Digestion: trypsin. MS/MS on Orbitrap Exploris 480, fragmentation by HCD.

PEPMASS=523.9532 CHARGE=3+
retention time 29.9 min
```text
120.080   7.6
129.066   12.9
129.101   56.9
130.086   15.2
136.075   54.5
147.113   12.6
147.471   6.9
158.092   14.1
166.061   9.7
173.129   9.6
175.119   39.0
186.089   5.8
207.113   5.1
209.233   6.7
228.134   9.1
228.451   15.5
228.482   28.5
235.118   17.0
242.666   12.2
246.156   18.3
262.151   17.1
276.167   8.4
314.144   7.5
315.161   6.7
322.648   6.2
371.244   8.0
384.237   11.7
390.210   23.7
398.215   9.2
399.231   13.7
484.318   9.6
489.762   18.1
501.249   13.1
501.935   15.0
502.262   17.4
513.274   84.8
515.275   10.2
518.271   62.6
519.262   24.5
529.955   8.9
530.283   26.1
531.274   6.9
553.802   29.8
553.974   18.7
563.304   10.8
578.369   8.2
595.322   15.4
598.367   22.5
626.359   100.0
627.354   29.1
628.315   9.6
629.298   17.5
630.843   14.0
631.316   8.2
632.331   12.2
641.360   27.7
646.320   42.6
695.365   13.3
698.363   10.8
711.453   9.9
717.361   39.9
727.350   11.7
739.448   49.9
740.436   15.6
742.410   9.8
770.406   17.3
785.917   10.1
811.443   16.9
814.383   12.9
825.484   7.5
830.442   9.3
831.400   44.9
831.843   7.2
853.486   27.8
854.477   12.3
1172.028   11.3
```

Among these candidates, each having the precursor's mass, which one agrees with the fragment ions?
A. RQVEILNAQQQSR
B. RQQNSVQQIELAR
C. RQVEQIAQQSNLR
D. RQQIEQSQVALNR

Final answer: A, RQVEILNAQQQSR.

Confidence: 0.99
Peak labels: b5 = 626.359 | b4 = 513.274 | y4 = 518.271 | b6 = 739.448 | y7 = 831.400 | y5 = 646.320 | y6 = 717.361 | y1 = 175.119 | b7 = 853.486 | y3 = 390.210 | a5 = 598.367 | y5-NH3 = 629.298 | y2 = 262.151 | y1-NH3 = 158.092 | y4-NH3 = 501.249 | y7-NH3 = 814.383 | b3 = 384.237 | b12++ = 698.363 | a6 = 711.453 | y5-H2O = 628.315 | internal QV = 228.134 | internal NAQ = 314.144